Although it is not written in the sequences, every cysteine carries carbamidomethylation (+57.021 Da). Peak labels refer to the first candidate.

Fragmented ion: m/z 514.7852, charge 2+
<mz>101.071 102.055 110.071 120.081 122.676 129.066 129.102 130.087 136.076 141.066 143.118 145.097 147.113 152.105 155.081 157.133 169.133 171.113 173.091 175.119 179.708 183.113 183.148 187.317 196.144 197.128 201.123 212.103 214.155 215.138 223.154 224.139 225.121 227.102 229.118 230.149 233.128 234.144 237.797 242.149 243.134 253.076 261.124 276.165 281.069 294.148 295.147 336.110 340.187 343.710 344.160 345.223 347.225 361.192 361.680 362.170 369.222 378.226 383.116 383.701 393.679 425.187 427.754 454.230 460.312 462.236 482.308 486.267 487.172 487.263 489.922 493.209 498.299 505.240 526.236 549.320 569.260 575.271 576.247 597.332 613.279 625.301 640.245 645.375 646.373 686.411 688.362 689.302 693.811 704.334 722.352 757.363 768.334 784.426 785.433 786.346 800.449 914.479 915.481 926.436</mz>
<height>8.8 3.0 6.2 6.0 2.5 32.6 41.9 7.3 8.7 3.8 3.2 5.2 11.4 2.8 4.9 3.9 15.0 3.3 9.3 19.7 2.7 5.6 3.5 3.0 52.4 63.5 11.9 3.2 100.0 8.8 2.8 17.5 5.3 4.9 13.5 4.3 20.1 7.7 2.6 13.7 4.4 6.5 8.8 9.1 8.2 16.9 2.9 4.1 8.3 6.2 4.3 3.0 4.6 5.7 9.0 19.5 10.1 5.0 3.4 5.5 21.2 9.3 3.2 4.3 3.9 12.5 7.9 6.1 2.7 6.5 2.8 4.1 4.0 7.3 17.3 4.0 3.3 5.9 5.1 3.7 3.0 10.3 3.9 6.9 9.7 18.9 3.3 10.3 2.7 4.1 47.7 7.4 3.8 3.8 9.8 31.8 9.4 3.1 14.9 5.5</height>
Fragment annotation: 102.055 -> imm(E), 129.102 -> y1-H2O, 130.087 -> y1-NH3, 147.113 -> y1, 201.123 -> a2, 229.118 -> b2, 234.144 -> y2, 343.710 -> y6^2, 347.225 -> y3, 460.312 -> y4, 569.260 -> b5, 686.411 -> y6, 800.449 -> y7, 915.481 -> y8
Best match: IDNPELISK
Estimated confidence: very likely
Modified residues: none
Elemental formula: C45H77N11O16
Theoretical neutral mass: 1027.5550 Da
Precursor error: +0.8 ppm
Share of listed intensity explained: 15%
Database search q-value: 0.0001
From protein: Endoplasmic reticulum membrane adapter protein XK (Xk, Q9QXY7)
Taxon: Mus musculus
Measured neutral mass: 1027.556 Da
Order not fixed by the main ion series: P4-E5
Looks chimeric with: QIPYTMM(+15.99)K (2+, m/z 514.25): 242.149 -> b2, 294.148 -> y2, 425.187 -> y3, 526.236 -> y4, 689.302 -> y5, 786.346 -> y6

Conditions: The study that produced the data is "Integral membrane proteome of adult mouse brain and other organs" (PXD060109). The sample comes from Mus musculus. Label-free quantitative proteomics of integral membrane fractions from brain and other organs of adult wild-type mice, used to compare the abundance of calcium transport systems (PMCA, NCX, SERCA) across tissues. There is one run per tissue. The sample: genotype: wild type; material: spleen; extract: integral membrane fraction (carbonate-extracted); time: adult. Digestion was done with trypsin.